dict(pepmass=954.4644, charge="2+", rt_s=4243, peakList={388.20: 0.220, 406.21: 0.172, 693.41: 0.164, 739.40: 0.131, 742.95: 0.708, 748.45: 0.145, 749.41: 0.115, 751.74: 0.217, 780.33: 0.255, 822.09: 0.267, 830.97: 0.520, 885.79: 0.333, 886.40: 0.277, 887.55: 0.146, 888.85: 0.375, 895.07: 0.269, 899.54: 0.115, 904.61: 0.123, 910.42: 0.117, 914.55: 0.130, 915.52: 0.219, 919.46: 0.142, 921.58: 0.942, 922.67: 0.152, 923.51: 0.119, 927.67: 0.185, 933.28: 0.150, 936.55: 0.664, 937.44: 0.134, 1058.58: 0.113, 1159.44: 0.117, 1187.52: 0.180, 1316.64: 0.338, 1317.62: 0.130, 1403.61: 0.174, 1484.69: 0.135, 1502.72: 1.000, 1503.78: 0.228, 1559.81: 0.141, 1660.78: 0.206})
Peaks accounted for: 406.21 [y4] | 739.40 [b4] | 886.40 [b5] | 1058.58 [b7] | 1187.52 [b8] | 1316.64 [b9] | 1403.61 [b10] | 1502.72 [b11] | 1559.81 [b12] | 1660.78 [b13] | 388.20 [y4-H2O] | 1484.69 [b11-H2O] | 887.55 [b5 isotope] | 1317.62 [b9 isotope] | 1503.78 [b11 isotope]
ID: (+304.21)-VGDYFATEESVGTQT (prob. 0.99)
Calculated monoisotopic mass: 1906.9121 Da | Precursor error: +1.1 ppm | Bond coverage: 9 of 14 | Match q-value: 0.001 | Protein: Synemin (SYNM, O15061) | Location: 1246-1260 | Species: Homo sapiens | Peptide ends: one end was not made by the enzyme

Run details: The sample was prepared from Homo sapiens. Sample conditions: material: retina (macular punch inferior to fovea); mixed in multiplex: post-mortem interval 12 h and 18 h, 7 donors; fraction: high pH fraction 20% acetonitrile. The proteins underwent trypsin digestion. The spectra come from Orbitrap Eclipse, and fragmentation was by CID. Fragments were measured at unit resolution, so match them within 0.5 m/z.